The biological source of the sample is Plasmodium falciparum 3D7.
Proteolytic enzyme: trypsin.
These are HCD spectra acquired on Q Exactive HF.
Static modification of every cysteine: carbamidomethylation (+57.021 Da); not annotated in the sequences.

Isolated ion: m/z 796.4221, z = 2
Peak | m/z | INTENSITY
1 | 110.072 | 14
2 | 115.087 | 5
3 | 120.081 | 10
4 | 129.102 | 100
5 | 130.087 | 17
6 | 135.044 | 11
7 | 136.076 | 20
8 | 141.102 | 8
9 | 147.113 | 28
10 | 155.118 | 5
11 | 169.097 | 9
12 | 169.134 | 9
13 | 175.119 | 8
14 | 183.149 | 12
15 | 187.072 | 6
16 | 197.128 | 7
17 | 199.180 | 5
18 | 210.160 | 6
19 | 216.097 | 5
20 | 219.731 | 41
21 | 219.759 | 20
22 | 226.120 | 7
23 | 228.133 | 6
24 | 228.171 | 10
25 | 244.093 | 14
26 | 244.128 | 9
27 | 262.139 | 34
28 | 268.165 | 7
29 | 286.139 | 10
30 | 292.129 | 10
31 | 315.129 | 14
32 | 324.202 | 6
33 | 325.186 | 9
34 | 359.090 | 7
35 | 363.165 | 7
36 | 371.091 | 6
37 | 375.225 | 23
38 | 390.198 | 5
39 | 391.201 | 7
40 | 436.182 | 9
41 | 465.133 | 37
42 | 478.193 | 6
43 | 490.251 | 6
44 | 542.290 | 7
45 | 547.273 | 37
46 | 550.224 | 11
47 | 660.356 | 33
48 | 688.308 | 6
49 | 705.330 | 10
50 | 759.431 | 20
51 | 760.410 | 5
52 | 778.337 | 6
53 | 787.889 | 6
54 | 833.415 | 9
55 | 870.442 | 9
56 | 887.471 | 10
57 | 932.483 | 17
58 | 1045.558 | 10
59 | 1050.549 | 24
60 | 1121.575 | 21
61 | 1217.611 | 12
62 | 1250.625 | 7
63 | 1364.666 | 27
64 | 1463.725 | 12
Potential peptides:
- KVNEAYQVLGDIDK [secure]
Formula: C70H114N18O24; Monoisotopic mass: 1590.8253 Da; Precursor mass error: +2.7 ppm; Bond coverage: 13 of 13; Source protein: Ring-infected erythrocyte surface antigen (PF3D7_0102200, Q8I0U6); Neutral mass: 1590.830 Da; Residues the ladder does not order: none
Peaks accounted for: 129.102 y1-H2O, 547.273 y5, 262.139 y2, 660.356 y6, 147.113 y1, 1364.666 y12, 1050.549 y9, 375.225 y3, 1121.575 y10, 759.431 y7, 136.076 Imm-Y, 932.483 b8, 130.087 y1-NH3, 315.129 NEA internal, 244.093 NE internal, 1463.725 y13, 1217.611 b11, 286.139 LGD internal, 292.129 YQ internal, 1045.558 b9, 887.471 y8, 228.171 b2, 833.415 b7, 244.128 y2-H2O, 325.186 b3-NH3, 1250.625 y11, 363.165 AYQ internal, 542.290 b5, 478.193 NEAY internal, 324.202 b3-H2O, 210.160 b2-H2O, 490.251 y4, 228.133 QV internal, 216.097 NE-CO internal